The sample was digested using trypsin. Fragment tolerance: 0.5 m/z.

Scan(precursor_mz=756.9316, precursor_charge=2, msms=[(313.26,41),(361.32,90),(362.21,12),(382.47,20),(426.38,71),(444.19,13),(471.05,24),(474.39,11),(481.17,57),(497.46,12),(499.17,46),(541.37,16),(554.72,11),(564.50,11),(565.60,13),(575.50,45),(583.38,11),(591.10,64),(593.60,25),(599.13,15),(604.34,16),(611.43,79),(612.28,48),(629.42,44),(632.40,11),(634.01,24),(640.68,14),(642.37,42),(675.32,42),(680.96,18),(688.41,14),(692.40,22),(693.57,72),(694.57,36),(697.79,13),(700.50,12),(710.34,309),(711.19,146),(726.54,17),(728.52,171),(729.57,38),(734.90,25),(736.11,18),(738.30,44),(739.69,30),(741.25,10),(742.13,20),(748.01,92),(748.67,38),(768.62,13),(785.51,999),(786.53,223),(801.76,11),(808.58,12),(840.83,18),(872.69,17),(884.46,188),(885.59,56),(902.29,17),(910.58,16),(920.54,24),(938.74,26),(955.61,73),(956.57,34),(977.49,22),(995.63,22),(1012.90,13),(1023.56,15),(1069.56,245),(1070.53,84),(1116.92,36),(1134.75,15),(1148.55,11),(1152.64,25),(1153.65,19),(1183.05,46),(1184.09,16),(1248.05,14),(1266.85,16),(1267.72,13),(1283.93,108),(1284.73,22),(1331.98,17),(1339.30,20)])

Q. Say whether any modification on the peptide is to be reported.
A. Yes, the peptide bears oxidation on M2.

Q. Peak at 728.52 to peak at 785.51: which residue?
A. The spacing of 56.99 matches glycine (G), whose residue mass is 57.02.

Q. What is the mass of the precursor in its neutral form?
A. The neutral mass is 1511.849 Da, from (m/z − 1.00728) × 2.

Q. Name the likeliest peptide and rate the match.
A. VM(ox)VDPAVGVKPGISK [95%]

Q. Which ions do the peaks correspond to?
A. 629.42: y6, 728.52: y7 +V, 785.51: y8 +G, 955.61: y10 +AV, 634.01: y13 2+ +VDP, 884.46: b9, 710.34: b7-H2O, 995.63: b10-NH3, 748.01: parent-H2O 2+, 711.19: b7-H2O 13C, 729.57: y7 13C, 786.53: y8 13C, 885.59: b9 13C, 956.57: y10 13C